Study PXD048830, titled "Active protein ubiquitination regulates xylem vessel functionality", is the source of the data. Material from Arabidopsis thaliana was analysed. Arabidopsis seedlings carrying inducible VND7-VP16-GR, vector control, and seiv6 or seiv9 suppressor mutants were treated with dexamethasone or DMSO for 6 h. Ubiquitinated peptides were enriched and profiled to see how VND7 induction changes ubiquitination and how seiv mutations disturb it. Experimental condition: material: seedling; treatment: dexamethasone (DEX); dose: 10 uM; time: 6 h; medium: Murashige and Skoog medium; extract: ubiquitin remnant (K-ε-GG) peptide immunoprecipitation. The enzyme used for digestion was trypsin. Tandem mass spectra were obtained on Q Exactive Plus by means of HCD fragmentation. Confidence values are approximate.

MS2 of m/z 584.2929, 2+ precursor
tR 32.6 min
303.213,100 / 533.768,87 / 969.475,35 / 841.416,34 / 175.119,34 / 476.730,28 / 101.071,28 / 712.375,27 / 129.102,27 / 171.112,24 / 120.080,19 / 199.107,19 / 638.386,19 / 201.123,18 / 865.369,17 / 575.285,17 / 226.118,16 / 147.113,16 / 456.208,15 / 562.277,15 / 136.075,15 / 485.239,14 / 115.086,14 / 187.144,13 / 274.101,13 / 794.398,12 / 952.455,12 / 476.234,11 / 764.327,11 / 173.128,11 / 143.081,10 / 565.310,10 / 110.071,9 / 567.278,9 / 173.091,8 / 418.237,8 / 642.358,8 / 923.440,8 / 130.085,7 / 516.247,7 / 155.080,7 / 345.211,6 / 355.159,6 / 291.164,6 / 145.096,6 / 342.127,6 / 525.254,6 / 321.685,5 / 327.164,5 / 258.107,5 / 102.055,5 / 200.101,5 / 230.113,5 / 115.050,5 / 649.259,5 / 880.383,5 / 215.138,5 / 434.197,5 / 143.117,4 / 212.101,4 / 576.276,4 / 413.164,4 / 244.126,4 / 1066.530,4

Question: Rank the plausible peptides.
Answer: TPQEFFDKR (99%)

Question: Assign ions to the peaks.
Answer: 303.213: y2, 533.768: y8 2+, 969.475: y7, 841.416: y6, 175.119: y1, 476.730: y7-NH3 2+, 101.071: imm(Q), 712.375: y5, 171.112: a2, 120.080: imm(F), 199.107: b2, 865.369: b7, 575.285: parent-H2O 2+, 226.118: int. PQ, 456.208: b4, 485.239: y7 2+, 952.455: y7-NH3, 476.234: y7-H2O 2+, 764.327: int. PQEFFD, 565.310: y4, 418.237: y3, 355.159: int. PQE, 525.254: y8-NH3 2+, 327.164: b3, 258.107: int. QE, 102.055: imm(E), 230.113: int. QE-CO, 244.126: int. DK, 1066.530: y8